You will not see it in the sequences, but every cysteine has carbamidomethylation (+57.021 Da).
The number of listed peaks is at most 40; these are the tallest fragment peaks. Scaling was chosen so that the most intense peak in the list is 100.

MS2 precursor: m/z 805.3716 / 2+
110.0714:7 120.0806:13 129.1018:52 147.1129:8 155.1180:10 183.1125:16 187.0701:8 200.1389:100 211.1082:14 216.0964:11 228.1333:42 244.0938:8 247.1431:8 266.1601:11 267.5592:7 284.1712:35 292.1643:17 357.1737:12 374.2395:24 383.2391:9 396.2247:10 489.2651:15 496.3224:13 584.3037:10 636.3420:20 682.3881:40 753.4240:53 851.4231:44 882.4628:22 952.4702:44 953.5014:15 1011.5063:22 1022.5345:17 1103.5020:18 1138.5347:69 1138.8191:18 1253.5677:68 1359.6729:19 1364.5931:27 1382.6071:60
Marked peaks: y1 +K = 147.1129, y3 +NL = 374.2395, y4 +D = 489.2651, y7 +SQF = 851.4231, y8 +T = 952.4702, y10 +GE = 1138.5347, y11 +D = 1253.5677, y12 +E = 1382.6071, b2 +NL = 228.1333, b3 +E = 357.1737, y1-H2O = 129.1018, y12-H2O = 1364.5931, b2-NH3 = 211.1082, a2 = 200.1389, int(GE) = 187.0701, int(SQ) = 216.0964, immonium F = 120.0806
Best hit: NLEDGETSQFDNLK
Certainty: 99%
Lower-ranked matches: none close
Theoretical neutral mass: 1608.7267 Da | Order taken from the database: N1-L2, G5-E6, S8-F10, N12-L13

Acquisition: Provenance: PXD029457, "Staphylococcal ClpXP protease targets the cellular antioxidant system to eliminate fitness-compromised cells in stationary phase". Origin (species): Staphylococcus aureus. Enzyme used for proteolysis: trypsin. What were the spectra measured on? Orbitrap Fusion Lumos.